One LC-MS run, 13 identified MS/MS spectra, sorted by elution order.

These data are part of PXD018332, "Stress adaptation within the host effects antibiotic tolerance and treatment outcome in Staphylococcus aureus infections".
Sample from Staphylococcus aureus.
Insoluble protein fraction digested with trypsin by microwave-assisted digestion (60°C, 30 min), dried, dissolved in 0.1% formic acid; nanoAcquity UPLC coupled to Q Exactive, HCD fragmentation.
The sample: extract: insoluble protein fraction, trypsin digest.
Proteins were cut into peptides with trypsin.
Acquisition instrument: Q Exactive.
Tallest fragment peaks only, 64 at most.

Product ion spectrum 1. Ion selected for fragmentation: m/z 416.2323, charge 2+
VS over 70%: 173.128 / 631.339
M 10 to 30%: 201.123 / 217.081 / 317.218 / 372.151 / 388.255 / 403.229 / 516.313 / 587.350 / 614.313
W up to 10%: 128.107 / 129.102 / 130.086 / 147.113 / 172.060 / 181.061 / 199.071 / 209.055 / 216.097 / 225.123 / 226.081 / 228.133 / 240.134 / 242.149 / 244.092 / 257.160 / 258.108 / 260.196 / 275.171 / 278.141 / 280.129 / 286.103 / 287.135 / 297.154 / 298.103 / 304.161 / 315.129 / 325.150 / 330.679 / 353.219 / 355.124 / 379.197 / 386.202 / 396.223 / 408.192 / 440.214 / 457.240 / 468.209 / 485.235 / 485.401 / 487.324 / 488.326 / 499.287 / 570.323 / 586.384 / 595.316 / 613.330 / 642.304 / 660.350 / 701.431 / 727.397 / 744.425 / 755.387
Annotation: y1-H2O = 129.102, y1-NH3 = 130.086, y1 = 147.113, a2 = 173.128, b2 = 201.123, int NE-CO = 216.097, int NE-H2O = 226.081, int LN = 228.133, int AGI = 242.149, int NE = 244.092, int EAG = 258.108, y2 = 260.196, b3-H2O = 297.154, int NEA = 315.129, y3 = 317.218, int NEAG = 372.151, y4 = 388.255, y5-H2O = 499.287, y6-H2O = 613.330, y6-NH3 = 614.313, y6 = 631.339, y7-NH3 = 727.397, y7 = 744.425
Top candidate: SLNEAGIK
Probability: 0.99

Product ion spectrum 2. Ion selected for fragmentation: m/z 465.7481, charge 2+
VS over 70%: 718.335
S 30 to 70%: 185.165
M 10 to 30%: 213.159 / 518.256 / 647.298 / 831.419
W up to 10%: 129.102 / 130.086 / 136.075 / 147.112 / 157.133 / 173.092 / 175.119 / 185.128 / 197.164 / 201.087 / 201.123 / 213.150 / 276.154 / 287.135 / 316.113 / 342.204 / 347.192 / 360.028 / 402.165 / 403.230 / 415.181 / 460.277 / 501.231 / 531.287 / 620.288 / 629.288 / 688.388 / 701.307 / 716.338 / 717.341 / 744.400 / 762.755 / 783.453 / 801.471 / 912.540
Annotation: int LA-CO = 157.133, int AE-CO = 173.092, y1 = 175.119, int LA = 185.128, a2 = 185.165, int AE = 201.087, b2 = 213.159, y2-NH3 = 287.135, int AED = 316.113, y3 = 403.230, int AEDV = 415.181, y4-NH3 = 501.231, y4 = 518.256, y5-H2O = 629.288, y5 = 647.298, y6-NH3 = 701.307, y6 = 718.335, y7 = 831.419
Top candidate: VLAEDVER
Probability: 0.99
Likely interfering peptide: KLVEIAEK [z=2] - y1 = 147.112, y2 = 276.154, y3 = 347.192, y4 = 460.277, y6 = 688.388, y7 = 801.471

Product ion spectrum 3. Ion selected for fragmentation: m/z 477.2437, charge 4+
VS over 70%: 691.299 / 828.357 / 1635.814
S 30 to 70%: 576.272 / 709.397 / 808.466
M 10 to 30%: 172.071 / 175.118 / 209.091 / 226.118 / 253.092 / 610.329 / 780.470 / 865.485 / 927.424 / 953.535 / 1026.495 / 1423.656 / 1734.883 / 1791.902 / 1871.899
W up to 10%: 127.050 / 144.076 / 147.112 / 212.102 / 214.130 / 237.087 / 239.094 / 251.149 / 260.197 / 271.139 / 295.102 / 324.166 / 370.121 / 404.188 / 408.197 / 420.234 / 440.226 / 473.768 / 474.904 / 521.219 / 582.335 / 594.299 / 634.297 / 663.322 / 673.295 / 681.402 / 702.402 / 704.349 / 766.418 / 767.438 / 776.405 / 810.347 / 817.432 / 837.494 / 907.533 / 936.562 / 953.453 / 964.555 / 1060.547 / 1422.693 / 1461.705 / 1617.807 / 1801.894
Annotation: a2 = 144.076, b2 = 172.071, y1 = 175.118, int GR = 214.130, int HD = 253.092, b3 = 271.139, y3 = 404.188, int GRPE = 440.226, y13(3+) = 474.904, y5 = 576.272, y12(2+) = 663.322, y6-H2O = 673.295, y6 = 691.299, y7-H2O = 810.347, y7 = 828.357, y8 = 927.424, y9 = 1026.495, y13 = 1422.693, y15-H2O = 1617.807, y15 = 1635.814, y16 = 1734.883, y17 = 1791.902
Top candidate: NGVGRPEGIVVHDTANDR
Probability: 0.99

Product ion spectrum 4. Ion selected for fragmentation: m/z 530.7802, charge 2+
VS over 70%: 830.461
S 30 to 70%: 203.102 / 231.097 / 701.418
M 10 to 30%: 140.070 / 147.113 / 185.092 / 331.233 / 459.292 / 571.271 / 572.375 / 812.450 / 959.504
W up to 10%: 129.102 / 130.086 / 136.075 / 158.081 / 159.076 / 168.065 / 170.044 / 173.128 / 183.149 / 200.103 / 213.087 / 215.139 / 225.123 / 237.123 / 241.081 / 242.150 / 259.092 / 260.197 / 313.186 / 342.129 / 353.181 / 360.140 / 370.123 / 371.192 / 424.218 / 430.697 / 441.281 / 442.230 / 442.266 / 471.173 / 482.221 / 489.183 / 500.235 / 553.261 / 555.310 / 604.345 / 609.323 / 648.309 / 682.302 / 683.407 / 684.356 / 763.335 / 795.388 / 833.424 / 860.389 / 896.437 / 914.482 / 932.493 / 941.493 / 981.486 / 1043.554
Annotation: y1-H2O = 129.102, y1-NH3 = 130.086, y1 = 147.113, int QA = 200.103, a2 = 203.102, b2-H2O = 213.087, b2 = 231.097, int EE-H2O = 241.081, int LQ = 242.150, int EE = 259.092, y2 = 260.197, int LQA = 313.186, y3 = 331.233, b3-H2O = 342.129, int ELQ-H2O = 353.181, b3 = 360.140, int ELQ = 371.192, y4-H2O = 441.281, int ELQA = 442.230, y4-NH3 = 442.266, y4 = 459.292, b4-H2O = 471.173, b4 = 489.183, int EELQ = 500.235, y5 = 572.375, y6-H2O = 683.407, y6 = 701.418, y7-H2O = 812.450, y7 = 830.461, b8-H2O = 896.437, y8-H2O = 941.493, y8 = 959.504
Top candidate: TEEELQALK
Probability: 0.99

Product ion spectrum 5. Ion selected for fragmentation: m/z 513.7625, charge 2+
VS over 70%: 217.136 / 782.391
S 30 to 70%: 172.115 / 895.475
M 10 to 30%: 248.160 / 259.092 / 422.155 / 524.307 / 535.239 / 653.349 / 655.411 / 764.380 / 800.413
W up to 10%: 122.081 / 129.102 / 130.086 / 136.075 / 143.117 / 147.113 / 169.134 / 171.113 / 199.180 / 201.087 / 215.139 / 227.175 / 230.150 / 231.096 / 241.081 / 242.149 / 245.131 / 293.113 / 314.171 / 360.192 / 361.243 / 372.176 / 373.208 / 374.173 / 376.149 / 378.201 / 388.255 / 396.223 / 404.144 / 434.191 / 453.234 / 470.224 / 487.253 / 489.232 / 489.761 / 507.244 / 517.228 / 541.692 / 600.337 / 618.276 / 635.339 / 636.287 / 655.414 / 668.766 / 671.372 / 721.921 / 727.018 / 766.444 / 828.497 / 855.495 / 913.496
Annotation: y1-H2O = 129.102, y1-NH3 = 130.086, immonium Y = 136.075, y1 = 147.113, int IT = 215.139, a2 = 217.136, y2-H2O = 230.150, int EE-CO = 231.096, int EE-H2O = 241.081, b2 = 245.131, y2 = 248.160, int EE = 259.092, int EY = 293.113, int YIT-H2O = 360.192, y3 = 361.243, int IEE = 372.176, b3 = 374.173, int YIT = 378.201, int EEY-H2O = 404.144, int EEY = 422.155, int EYIT = 507.244, y4 = 524.307, int IEEY = 535.239, y5-H2O = 635.339, y5 = 653.349, y6-H2O = 764.380, y6 = 782.391, y7 = 895.475
Top candidate: MIEEYITK
Probability: 0.99
Likely interfering peptide: ILEAINPEK [z=2] - b2 = 227.175, y3 = 373.208, y4 = 487.253, y5 = 600.337, y6 = 671.372, y7 = 800.413, y8 = 913.496

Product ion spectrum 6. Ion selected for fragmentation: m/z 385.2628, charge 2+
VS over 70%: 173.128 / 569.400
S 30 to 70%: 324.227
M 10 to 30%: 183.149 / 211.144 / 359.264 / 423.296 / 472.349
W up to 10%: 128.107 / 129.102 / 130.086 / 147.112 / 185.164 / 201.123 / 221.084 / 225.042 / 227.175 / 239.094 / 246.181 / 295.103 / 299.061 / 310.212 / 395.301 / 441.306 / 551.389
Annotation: y1-H2O = 129.102, y1-NH3 = 130.086, y1 = 147.112, a2 = 173.128, int LP-CO = 183.149, b2 = 201.123, int LP = 211.144, int LL = 227.175, y2 = 246.181, int LPL = 324.227, y3 = 359.264, int PLLV = 423.296, y4 = 472.349, y5 = 569.400
Top candidate: SLPLLVK
Probability: 0.99

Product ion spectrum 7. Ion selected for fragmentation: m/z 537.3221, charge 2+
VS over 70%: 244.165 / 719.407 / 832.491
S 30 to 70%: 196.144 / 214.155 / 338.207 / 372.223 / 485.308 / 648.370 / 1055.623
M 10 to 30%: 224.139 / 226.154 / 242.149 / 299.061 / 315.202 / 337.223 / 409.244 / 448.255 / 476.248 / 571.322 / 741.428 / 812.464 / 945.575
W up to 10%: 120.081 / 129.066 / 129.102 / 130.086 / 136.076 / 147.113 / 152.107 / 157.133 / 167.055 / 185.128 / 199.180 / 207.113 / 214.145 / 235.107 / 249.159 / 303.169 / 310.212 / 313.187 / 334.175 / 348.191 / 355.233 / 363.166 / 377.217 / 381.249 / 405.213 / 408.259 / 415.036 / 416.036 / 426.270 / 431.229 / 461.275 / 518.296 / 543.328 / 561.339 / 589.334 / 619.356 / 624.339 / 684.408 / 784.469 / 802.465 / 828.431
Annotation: int GA = 129.066, y1-H2O = 129.102, y1-NH3 = 130.086, immonium Y = 136.076, y1 = 147.113, int LA-CO = 157.133, int LA = 185.128, int AY-CO = 207.113, a2 = 214.155, b2-H2O = 224.139, y2-H2O = 226.154, int AY = 235.107, b2 = 242.149, y2 = 244.165, y3 = 315.202, int YLG = 334.175, b3-H2O = 337.223, b3-NH3 = 338.207, int LAY = 348.191, b3 = 355.233, y4 = 372.223, int AYLG = 405.213, b4-H2O = 408.259, b4-NH3 = 409.244, b4 = 426.270, int LLAY = 461.275, y5 = 485.308, a5 = 561.339, b5-H2O = 571.322, b5 = 589.334, y6 = 648.370, b6-H2O = 684.408, y7 = 719.407, b7-H2O = 741.428, b8-H2O = 812.464, y8 = 832.491, y9 = 945.575
Top candidate: QLLAYLGAPK
Probability: 0.99

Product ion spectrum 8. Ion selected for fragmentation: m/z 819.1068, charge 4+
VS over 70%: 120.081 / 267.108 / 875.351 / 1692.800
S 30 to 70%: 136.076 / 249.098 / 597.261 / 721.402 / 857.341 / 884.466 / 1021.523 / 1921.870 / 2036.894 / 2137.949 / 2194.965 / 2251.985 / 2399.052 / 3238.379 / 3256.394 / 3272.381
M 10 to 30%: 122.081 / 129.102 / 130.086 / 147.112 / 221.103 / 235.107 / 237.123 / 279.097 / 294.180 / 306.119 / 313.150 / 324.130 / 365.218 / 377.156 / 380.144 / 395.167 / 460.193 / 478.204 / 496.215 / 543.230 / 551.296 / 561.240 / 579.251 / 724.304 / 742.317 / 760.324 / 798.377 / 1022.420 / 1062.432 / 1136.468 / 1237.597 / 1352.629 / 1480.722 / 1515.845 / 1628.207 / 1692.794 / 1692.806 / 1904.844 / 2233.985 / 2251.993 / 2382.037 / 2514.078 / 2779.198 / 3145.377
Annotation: immonium F = 120.081, y1-H2O = 129.102, y1-NH3 = 130.086, immonium Y = 136.076, y1 = 147.112, b2-H2O = 249.098, b2 = 267.108, int YD = 279.097, y2 = 294.180, b3-H2O = 306.119, b3 = 324.130, y3 = 365.218, b4-H2O = 377.156, int TYD = 380.144, b4 = 395.167, b5-H2O = 478.204, b5 = 496.215, y4 = 551.296, b6-H2O = 579.251, b6 = 597.261, y6 = 721.402, b7-H2O = 742.317, b7 = 760.324, y13(2+) = 798.377, b8-H2O = 857.341, b8 = 875.351, y7 = 884.466, y8 = 1021.523, b9 = 1022.420, b20(2+) = 1062.432, b11 = 1136.468, y10 = 1237.597, y11 = 1352.629, y12 = 1480.722, y14 = 1692.800, y16-NH3 = 1904.844, y16 = 1921.870, y17 = 2036.894, y18 = 2137.949, y19 = 2194.965, y20-H2O = 2233.985, y20 = 2251.993, y21-NH3 = 2382.037, y21 = 2399.052, y22 = 2514.078
Top candidate: EHGATTYDFGGTDNDPDKDSEHYGLWAFK
Probability: 0.99

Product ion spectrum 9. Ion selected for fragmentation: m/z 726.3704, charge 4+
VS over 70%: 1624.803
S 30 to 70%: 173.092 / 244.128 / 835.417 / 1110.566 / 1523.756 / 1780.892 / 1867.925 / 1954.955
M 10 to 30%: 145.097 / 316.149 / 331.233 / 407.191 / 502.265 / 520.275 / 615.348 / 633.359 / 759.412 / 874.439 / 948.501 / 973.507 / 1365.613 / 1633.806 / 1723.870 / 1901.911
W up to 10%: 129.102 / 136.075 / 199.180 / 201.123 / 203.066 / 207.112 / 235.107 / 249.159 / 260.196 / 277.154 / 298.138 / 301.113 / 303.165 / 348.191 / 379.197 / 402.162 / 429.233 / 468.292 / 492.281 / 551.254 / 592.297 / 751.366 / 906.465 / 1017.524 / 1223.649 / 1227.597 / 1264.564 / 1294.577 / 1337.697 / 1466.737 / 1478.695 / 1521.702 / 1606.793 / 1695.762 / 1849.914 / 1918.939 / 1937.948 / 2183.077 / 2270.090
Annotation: y1-H2O = 129.102, immonium Y = 136.075, a2 = 145.097, b2 = 173.092, int LS = 201.123, int SD = 203.066, int AY-CO = 207.112, int AY = 235.107, b3 = 244.128, int YL-CO = 249.159, y2 = 260.196, int YL = 277.154, int LSD-H2O = 298.138, int GEN = 301.113, int LSD = 316.149, y3 = 331.233, int AYL = 348.191, a4 = 379.197, int TGEN = 402.162, b4 = 407.191, int LLSD = 429.233, y4 = 468.292, a5 = 492.281, b5-H2O = 502.265, b5 = 520.275, b6-H2O = 615.348, b6 = 633.359, y7 = 759.412, b8 = 835.417, y8 = 874.439, b9 = 948.501, y9 = 973.507, b10-H2O = 1017.524, y10 = 1110.566, y11 = 1223.649, y12 = 1337.697, y13 = 1466.737, y14 = 1523.756, y15-H2O = 1606.793, y15 = 1624.803, y16 = 1723.870, y17 = 1780.892, y18-H2O = 1849.914, y18 = 1867.925, y19 = 1954.955, y21 = 2183.077, y22 = 2270.090
Top candidate: TAAYLLSDLSSGVTGENIHVDSGFHAIK
Probability: 0.99

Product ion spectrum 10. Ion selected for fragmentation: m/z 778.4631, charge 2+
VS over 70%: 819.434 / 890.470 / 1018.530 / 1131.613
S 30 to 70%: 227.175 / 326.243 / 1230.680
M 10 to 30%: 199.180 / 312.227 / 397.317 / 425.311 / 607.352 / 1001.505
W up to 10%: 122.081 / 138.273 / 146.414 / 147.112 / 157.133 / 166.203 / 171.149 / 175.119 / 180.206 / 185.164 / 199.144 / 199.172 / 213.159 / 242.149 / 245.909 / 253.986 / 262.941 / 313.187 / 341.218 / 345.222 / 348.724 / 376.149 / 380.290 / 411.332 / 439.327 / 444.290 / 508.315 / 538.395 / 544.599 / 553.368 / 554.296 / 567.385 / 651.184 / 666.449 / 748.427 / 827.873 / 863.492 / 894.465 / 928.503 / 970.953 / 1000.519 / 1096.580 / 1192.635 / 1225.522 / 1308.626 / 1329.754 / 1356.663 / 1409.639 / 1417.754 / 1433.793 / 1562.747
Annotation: int VV-CO = 171.149, y1 = 175.119, int LV-CO = 185.164, int VV = 199.144, a2 = 199.180, int LV = 213.159, b2 = 227.175, int IQ = 242.149, int LVV = 312.227, int IQA = 313.187, b3 = 326.243, int VIQ = 341.218, y3 = 345.222, int PDY = 376.149, a4 = 397.317, b4 = 425.311, y4 = 444.290, b5 = 538.395, y5 = 607.352, b6 = 666.449, y7 = 819.434, y8 = 890.470, y9-H2O = 1000.519, y9-NH3 = 1001.505, y9 = 1018.530, y10 = 1131.613, y11 = 1230.680, y12 = 1329.754
Top candidate: LLVVIQAPDYVVAR
Probability: 0.99

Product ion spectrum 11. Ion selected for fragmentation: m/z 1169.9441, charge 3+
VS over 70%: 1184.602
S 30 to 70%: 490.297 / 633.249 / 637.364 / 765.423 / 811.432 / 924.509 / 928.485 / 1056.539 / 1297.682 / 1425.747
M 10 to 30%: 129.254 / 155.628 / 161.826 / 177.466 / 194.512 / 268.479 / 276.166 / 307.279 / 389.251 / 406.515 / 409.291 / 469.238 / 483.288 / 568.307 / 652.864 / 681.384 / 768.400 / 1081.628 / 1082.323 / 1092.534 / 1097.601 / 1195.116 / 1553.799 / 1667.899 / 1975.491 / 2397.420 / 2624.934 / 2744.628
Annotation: y2 = 276.166, y3 = 389.251, int PTQAA = 469.238, int LLQQ = 483.288, y4 = 490.297, int PTQAAV = 568.307, int PDQYE = 633.249, y5 = 637.364, y6 = 765.423, y12-H2O(2+) = 768.400, b9 = 811.432, b10 = 924.509, y7 = 928.485, y8 = 1056.539, y9 = 1184.602, y10 = 1297.682, y11 = 1425.747, y12 = 1553.799
Top candidate: AATPTQAAVIATPDQYELLQQIQQYQFTLTR
Probability: 0.90

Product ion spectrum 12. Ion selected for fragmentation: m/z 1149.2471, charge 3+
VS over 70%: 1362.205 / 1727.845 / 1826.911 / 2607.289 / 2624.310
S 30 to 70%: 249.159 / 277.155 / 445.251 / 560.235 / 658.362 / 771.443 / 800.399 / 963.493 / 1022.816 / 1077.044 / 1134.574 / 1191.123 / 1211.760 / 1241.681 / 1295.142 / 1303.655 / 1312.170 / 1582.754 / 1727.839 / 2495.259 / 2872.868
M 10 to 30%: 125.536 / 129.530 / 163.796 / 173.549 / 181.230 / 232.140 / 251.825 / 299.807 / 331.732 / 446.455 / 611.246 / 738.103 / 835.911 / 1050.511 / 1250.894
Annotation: y2 = 232.140, a2 = 249.159, b2 = 277.155, y4 = 445.251, b5-NH3 = 560.235, y6 = 658.362, y7 = 771.443, y14(2+) = 800.399, y15(2+) = 835.911, y18(2+) = 963.493, y11 = 1241.681, y24-NH3(2+) = 1303.655, y24(2+) = 1312.170, y14-NH3 = 1582.754, y16 = 1727.845, y17 = 1826.911, y23 = 2495.259
Top candidate: IYADNFVQDLNNLVVGANEDGYHLINVNVGR
Probability: 0.90

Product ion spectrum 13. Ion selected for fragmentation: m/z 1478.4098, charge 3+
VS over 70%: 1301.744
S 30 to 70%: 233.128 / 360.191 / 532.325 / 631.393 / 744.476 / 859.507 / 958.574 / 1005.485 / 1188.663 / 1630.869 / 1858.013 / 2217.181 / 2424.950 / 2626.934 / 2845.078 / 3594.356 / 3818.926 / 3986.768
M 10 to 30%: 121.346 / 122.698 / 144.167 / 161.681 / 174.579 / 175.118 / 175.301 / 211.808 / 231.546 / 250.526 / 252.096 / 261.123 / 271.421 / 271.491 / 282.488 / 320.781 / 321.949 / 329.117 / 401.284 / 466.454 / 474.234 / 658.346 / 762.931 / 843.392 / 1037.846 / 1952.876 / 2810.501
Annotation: y1 = 175.118, int PY-CO = 233.128, int PY = 261.123, int PYV = 360.191, y3 = 401.284, int PYVN = 474.234, y4 = 532.325, y5 = 631.393, y6 = 744.476, y7 = 859.507, y8 = 958.574, b10 = 1005.485, y10 = 1188.663, y11 = 1301.744, y14 = 1630.869, y16 = 1858.013, y19 = 2217.181
Top candidate: ALGANVMFNSPNAWIDDSLEAPYVNIDDVIETVDIVMLLR
Probability: 0.90